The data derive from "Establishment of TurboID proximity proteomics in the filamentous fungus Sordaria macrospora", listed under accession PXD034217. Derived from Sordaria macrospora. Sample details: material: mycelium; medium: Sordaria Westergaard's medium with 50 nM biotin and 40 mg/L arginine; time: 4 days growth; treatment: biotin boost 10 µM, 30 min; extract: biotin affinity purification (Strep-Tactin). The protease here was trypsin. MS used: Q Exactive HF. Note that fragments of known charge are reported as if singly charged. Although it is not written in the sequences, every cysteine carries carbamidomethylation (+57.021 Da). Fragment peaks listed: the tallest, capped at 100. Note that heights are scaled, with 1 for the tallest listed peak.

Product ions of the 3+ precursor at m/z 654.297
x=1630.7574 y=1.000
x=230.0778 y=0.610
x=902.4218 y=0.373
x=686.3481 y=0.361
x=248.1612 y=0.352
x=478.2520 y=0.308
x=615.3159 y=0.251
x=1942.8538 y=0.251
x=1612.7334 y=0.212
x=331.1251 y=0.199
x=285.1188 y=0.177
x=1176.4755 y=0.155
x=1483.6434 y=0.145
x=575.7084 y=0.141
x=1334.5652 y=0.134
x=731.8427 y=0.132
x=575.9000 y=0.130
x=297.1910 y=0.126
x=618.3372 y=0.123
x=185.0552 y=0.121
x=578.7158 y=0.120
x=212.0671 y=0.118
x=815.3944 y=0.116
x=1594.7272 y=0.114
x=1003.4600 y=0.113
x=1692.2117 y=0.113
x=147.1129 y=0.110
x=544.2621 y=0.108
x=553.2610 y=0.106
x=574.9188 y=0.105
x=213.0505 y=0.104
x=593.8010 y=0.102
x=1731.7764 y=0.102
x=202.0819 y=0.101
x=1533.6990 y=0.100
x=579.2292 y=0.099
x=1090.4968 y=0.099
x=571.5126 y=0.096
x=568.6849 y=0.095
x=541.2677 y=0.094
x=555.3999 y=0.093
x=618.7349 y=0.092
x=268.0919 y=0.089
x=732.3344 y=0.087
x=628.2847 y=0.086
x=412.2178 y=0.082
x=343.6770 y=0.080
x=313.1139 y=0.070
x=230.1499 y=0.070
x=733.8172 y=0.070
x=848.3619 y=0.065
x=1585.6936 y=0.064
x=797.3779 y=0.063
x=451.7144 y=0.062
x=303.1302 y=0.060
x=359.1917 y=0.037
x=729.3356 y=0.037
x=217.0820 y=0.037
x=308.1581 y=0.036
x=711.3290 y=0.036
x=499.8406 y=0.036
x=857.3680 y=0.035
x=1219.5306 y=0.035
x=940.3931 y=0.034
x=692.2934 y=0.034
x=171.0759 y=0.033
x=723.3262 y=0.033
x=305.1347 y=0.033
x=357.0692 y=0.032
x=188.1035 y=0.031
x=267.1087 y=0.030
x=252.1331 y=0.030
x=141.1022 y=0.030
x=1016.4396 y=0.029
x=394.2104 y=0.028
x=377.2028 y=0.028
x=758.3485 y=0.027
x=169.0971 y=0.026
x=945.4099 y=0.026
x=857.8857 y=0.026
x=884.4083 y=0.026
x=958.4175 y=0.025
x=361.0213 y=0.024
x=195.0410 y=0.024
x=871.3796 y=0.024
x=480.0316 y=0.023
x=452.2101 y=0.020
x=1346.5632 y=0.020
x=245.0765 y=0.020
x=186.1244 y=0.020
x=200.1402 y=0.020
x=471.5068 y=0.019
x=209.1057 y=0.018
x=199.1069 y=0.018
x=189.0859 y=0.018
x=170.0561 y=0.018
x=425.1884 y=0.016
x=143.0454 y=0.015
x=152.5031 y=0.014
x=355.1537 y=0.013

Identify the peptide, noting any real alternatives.
DNTPAKDESTSEAHTETK
How sure: confident
Close rivals: nothing close

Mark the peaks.
PA-CO internal at 141.1022, y1 at 147.1129, PA internal at 169.0971, ST-H2O internal at 171.0759, ST internal at 189.0859, TP internal at 199.1069, AK internal at 200.1402, a2 at 202.0819, AH internal at 209.1057, b2-H2O at 212.0671, b2-NH3 at 213.0505, ES internal at 217.0820, b2 at 230.0778, y2-H2O at 230.1499, DE internal at 245.0765, y2 at 248.1612, PAK internal at 297.1910, a3 at 303.1302, y5²⁺ at 308.1581, b3-H2O at 313.1139, b3 at 331.1251, y6²⁺ at 343.6770, y3-H2O at 359.1917, y3 at 377.2028, PAKD internal at 412.2178, y8²⁺ at 451.7144, y4 at 478.2520, y5 at 615.3159, y6 at 686.3481, y13-NH3²⁺ at 723.3262, y13²⁺ at 731.8427, b14-NH3²⁺ at 733.8172, y14-H2O²⁺ at 758.3485, y7-H2O at 797.3779, y7 at 815.3944, b16-H2O²⁺ at 848.3619, b16²⁺ at 857.3680, y16-NH3²⁺ at 857.8857, b8 at 871.3796, y8-H2O at 884.4083, y8 at 902.4218, b9-H2O at 940.3931, b9 at 958.4175, y9 at 1003.4600, y10 at 1090.4968, y11 at 1219.5306, y12 at 1334.5652, b13 at 1346.5632, b14 at 1483.6434, y14 at 1533.6990, y15-H2O at 1612.7334, y15 at 1630.7574, y16 at 1731.7764

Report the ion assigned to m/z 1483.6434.
The peak at m/z 1483.6434 comes from b14, that is, the first 14 residues (DNTPAKDESTSEAH), charge 1+.

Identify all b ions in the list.
b2, b3, b8, b9, b13, b14 and b16.

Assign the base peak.
m/z 1630.7574 corresponds to y15, i.e. the last 15 residues (PAKDESTSEAHTETK), charge 1+.